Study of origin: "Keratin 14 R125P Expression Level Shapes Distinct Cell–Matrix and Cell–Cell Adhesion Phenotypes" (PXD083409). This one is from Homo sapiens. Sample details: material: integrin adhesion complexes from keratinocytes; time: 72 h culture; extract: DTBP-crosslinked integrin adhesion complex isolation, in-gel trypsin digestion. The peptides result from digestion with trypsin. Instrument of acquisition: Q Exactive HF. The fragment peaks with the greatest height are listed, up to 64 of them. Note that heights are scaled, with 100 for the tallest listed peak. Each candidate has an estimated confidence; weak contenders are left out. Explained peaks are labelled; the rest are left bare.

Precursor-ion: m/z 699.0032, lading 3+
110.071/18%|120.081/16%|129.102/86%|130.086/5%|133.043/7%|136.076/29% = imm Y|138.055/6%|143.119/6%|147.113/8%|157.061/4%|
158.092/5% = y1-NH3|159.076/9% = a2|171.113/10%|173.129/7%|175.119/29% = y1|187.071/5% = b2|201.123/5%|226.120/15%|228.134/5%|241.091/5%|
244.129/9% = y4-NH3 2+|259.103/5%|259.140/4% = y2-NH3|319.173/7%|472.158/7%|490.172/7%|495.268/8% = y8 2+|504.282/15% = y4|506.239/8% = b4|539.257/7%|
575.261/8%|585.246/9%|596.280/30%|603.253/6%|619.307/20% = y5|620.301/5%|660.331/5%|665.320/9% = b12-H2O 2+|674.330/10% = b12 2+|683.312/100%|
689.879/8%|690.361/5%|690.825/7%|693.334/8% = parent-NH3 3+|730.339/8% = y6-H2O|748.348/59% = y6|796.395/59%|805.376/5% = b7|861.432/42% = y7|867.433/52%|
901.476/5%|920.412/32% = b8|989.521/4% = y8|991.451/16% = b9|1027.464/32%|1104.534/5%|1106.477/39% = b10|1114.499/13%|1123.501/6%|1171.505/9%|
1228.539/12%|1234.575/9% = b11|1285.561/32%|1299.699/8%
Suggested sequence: DAYRPTTDADKIEDEVTR
Confidence in the match: firm, 99%
PTMs: none; Chemical formula: C87H139N25O35; Precursor error: +0.6 ppm; Intensity explained: 37%; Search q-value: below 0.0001; Taxon: Homo sapiens; Observed mass: 2093.988 Da